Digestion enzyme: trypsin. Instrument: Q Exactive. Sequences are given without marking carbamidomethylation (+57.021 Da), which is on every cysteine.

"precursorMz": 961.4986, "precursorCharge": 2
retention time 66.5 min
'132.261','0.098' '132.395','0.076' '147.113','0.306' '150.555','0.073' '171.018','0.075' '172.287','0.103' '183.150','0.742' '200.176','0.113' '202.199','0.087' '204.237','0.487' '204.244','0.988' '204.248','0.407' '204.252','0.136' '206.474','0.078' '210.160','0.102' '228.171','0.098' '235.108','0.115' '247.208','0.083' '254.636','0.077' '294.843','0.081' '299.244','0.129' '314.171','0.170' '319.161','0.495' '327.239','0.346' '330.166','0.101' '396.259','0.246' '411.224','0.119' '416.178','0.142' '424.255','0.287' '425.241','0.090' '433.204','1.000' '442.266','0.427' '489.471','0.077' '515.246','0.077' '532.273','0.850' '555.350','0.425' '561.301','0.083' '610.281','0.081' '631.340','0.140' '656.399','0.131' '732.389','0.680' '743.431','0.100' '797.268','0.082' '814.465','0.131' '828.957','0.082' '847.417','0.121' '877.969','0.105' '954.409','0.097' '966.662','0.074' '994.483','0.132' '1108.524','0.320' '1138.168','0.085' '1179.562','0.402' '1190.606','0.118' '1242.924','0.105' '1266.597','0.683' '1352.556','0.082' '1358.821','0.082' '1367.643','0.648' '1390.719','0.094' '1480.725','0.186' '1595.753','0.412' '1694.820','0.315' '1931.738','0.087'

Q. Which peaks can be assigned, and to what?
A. 147.113 y1 | 200.176 a2 | 210.160 b2-H2O | 228.171 b2 | 299.244 a3 | 314.171 internal VVD | 319.161 y3 | 327.239 b3 | 330.166 internal DLT | 416.178 y4-NH3 | 424.255 b4-H2O | 425.241 b4-NH3 | 433.204 y4 | 442.266 b4 | 515.246 y5-NH3 | 532.273 y5 | 555.350 b5 | 631.340 y6 | 656.399 b6 | 732.389 y7 | 743.431 b7 | 814.465 b8 | 847.417 y8 | 994.483 y9 | 1108.524 y10 | 1179.562 y11 | 1190.606 b11 | 1266.597 y12 | 1367.643 y13 | 1390.719 b13 | 1480.725 y14 | 1595.753 y15 | 1694.820 y16

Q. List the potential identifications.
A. KVVDLTSANFDTVVNGDK
Reliability: very high
Not ruled out: none found

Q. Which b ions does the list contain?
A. b2, b3, b4, b5, b6, b7, b8, b11 and b13.

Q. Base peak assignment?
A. That peak, m/z 433.204, is y4: the last 4 residues (NGDK), charge 1+.

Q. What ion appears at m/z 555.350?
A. Assignment for m/z 555.350: b5, i.e. the first 5 residues (KVVDL), charge 1+.